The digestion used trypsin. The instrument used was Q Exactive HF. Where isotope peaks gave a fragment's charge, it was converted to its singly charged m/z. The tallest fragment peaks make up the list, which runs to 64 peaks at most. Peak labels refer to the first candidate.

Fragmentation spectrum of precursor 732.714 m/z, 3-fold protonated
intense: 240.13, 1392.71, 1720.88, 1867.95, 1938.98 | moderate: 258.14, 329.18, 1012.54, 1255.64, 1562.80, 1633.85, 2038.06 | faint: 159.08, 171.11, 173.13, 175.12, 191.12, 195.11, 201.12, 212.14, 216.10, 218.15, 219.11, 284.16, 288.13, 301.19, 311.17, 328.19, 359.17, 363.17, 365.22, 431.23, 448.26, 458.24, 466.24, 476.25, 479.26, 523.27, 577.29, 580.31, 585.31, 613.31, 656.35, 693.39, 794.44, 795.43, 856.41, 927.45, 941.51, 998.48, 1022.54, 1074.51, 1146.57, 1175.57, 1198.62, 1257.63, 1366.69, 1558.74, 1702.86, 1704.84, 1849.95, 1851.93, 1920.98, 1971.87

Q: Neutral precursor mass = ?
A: 2195.120 Da, the result of (m/z minus 1.00728) times 3.

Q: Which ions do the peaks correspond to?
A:
| m/z | ion |
|---|---|
| 159.08 | b2 |
| 171.11 | internal-VA |
| 191.12 | internal-AF-28 |
| 201.12 | y2-17 |
| 216.10 | internal-TN |
| 218.15 | y2 |
| 219.11 | internal-AF |
| 240.13 | y4^2 |
| 258.14 | b3 |
| 301.19 | a4 |
| 311.17 | b4-18 |
| 329.18 | b4 |
| 363.17 | internal-TNF |
| 365.22 | y3 |
| 448.26 | a5 |
| 458.24 | b5-18 |
| 476.25 | b5 |
| 479.26 | y4 |
| 580.31 | y5 |
| 693.39 | y6 |
| 794.44 | y7 |
| 941.51 | y8 |
| 1012.54 | y9 |
| 1198.62 | y10 |
| 1392.71 | y12 |
| 1562.80 | y14 |
| 1633.85 | y15 |
| 1702.86 | y16-18 |
| 1720.88 | y16 |
| 1849.95 | y17-18 |
| 1867.95 | y17 |
| 1920.98 | y18-18 |
| 1938.98 | y18 |
| 2038.06 | y19 |

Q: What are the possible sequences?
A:
1) GTVAFSAGLHGWAFTLTNFAK: confident, 99%

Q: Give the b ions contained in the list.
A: b2, b3, b4 and b5.

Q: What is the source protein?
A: Elongation factor 2 (LOS1, Q9ASR1), residues 207 to 227 (other genes whose proteins hold it: 5).

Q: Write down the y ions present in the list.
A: y2, y3, y4, y5, y6, y7, y8, y9, y10, y12, y14, y15, y16, y17, y18 and y19.

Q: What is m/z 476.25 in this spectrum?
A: m/z 476.25 is assigned as b5, that is, the first 5 residues (GTVAF), charge 1+.